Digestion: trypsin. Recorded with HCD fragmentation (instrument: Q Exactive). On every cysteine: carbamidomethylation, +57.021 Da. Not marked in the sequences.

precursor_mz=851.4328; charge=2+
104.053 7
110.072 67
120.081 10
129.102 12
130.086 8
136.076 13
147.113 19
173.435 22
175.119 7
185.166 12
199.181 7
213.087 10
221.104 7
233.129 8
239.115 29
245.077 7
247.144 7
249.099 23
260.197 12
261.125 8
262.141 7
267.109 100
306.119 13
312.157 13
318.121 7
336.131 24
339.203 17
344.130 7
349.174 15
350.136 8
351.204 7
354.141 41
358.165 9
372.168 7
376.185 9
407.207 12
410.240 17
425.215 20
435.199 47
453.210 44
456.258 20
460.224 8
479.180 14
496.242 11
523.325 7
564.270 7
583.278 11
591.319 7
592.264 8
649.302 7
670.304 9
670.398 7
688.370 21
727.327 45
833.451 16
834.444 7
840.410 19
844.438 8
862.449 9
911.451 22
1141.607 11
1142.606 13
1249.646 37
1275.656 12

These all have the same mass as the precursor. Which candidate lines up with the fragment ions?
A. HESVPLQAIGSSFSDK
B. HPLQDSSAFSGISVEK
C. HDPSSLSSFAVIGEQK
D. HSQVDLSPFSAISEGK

A, that is, HESVPLQAIGSSFSDK.

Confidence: 99%
Fragment annotation:
  110.072 immonium H
  120.081 immonium F
  129.102 y1-H2O
  130.086 y1-NH3
  147.113 y1
  239.115 a2
  249.099 b2-H2O
  262.141 y2
  267.109 b2
  336.131 b3-H2O
  339.203 internal PLQ
  349.174 y3
  350.136 internal FSD
  354.141 b3
  410.240 internal PLQA
  425.215 a4
  435.199 b4-H2O
  453.210 b4
  496.242 y4
  523.325 internal PLQAI
  583.278 y5
  670.304 y6
  727.327 y7
  834.444 a8
  840.410 y8
  844.438 b8-H2O
  862.449 b8
  911.451 y9
  1249.646 y12